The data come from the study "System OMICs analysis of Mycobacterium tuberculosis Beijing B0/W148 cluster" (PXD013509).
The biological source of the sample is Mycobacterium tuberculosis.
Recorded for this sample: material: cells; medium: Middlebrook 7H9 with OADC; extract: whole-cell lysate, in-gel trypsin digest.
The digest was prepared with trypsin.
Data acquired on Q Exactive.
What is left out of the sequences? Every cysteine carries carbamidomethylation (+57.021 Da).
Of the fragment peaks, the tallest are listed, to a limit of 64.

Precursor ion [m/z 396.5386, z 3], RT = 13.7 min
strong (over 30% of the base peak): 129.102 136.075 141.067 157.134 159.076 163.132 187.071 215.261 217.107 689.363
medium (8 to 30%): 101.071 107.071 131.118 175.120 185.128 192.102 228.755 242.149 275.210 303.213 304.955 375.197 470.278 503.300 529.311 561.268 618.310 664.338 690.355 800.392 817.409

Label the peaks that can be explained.
303.213 = y2; 503.300 = y4; 618.310 = y5; 689.363 = y6; 817.409 = y7; 187.071 = b2; 129.102 = y1-H2O; 800.392 = y7-NH3; 159.076 = a2; 101.071 = imm(Q)

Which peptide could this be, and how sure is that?
- ADALQADAERK: 0.99

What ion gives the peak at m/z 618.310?
Assignment for m/z 618.310: y5, i.e. the last 5 residues (DAERK), charge 1+.